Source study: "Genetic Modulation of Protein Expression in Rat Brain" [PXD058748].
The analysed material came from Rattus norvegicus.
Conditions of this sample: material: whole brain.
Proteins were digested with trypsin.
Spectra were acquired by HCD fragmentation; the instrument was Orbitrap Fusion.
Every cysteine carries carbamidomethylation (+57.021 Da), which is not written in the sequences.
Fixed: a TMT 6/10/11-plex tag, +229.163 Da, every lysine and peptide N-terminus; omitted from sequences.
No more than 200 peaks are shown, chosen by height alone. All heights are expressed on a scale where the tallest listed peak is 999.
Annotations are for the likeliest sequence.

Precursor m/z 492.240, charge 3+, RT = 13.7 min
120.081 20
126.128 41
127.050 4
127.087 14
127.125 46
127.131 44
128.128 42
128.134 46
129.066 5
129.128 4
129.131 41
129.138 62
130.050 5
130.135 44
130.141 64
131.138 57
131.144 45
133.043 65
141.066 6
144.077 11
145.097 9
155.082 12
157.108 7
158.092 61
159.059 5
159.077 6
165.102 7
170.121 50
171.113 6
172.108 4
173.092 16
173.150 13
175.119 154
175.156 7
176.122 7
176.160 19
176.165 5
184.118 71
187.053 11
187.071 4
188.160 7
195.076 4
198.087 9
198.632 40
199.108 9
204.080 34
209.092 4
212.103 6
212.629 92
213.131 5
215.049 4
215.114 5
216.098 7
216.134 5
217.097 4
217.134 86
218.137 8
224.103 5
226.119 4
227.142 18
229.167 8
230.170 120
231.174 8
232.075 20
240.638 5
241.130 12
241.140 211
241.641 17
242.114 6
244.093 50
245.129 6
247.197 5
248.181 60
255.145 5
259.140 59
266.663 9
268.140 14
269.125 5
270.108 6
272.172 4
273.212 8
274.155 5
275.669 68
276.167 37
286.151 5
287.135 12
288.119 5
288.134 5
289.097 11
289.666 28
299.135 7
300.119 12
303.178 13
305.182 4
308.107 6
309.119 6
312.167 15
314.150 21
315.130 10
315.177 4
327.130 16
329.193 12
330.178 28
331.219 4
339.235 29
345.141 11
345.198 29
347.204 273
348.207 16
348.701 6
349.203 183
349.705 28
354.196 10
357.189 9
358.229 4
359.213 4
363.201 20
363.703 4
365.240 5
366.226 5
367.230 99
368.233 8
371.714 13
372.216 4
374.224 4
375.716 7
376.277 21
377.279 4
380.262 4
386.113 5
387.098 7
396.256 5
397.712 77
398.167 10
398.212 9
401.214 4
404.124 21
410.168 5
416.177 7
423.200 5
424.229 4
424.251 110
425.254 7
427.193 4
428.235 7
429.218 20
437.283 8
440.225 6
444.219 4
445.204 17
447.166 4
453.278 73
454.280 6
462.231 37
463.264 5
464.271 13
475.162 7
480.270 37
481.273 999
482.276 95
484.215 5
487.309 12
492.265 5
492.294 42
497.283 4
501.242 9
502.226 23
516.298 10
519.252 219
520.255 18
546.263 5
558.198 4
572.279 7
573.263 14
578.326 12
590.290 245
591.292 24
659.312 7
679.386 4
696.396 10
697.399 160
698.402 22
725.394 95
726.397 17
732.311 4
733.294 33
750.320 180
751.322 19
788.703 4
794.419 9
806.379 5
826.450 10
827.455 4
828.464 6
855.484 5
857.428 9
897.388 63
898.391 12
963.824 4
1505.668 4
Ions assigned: 175.12 (y1), 276.17 (y2), 347.20 (y3), 462.23 (y4), 519.25 (y5), 590.29 (y6), 750.32 (y7), 897.39 (y8), 367.23 (b1), 184.12 (b1²⁺), 424.25 (b2), 212.63 (b2²⁺), 481.27 (b3), 241.14 (b3²⁺), 578.33 (b4), 289.67 (b4²⁺), 725.39 (b5), 363.20 (b5²⁺), 157.11 (y1-H2O), 158.09 (y1-NH3), 259.14 (y2-NH3), 329.19 (y3-H2O), 330.18 (y3-NH3), 165.10 (y3-H2O²⁺), 444.22 (y4-H2O), 445.20 (y4-NH3), 501.24 (y5-H2O), 502.23 (y5-NH3), 572.28 (y6-H2O), 573.26 (y6-NH3), 287.14 (y6-NH3²⁺), 732.31 (y7-H2O), 733.29 (y7-NH3), 463.26 (b3-H2O), 354.20 (b5-H2O²⁺), 339.24 (a1), 396.26 (a2), 453.28 (a3), 697.40 (a5), 127.09 (int GP-CO), 129.07 (int AG), 145.10 (int AT-CO), 155.08 (int GP), 159.08 (int DA-CO), 173.09 (int AT), 187.07 (int DA), 204.08 (int CA-CO), 212.10 (int GGP), 217.13 (int PF-CO), 232.08 (int CA), 244.09 (int AGD), 245.13 (int PF), 270.11 (int DAT-H2O), 288.12 (int DAT), 289.10 (int CAG), 308.11 (int FC), 315.13 (int AGDA), 345.14 (int GDAT), 404.12 (int CAGD), 120.08 (F immonium), 133.04 (C(cam) immonium), 230.17 (tag ion), 126.13 (reporter), 127.13 (reporter), 127.13 (reporter), 128.13 (reporter), 128.13 (reporter), 129.13 (reporter), 129.13 (reporter), 129.14 (reporter), 130.14 (reporter), 130.14 (reporter), 131.14 (reporter), 131.14 (reporter), 176.12 (y1 iso1), 213.13 (b2²⁺ iso1), 218.14 (int PF-CO iso1), 231.17 (tag ion iso1), 241.64 (b3²⁺ iso1), 348.21 (y3 iso1), 363.70 (b5²⁺ iso1), 368.23 (b1 iso1), 425.25 (b2 iso1), 454.28 (a3 iso1), 482.28 (b3 iso1), 520.26 (y5 iso1), 591.29 (y6 iso1), 698.40 (a5 iso1), 726.40 (b5 iso1), 751.32 (y7 iso1), 898.39 (y8 iso1)
Interpretation: HGGPFCAGDATR (confidence 0.99)
Modified residues: only the fixed ones; Calculated mass: 1473.6986 Da; Intensity explained: 79%; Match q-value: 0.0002; Protein match: Complement factor properdin (Cfp, A0ABZ3NNK5); Precursor neutral mass: 1473.698 Da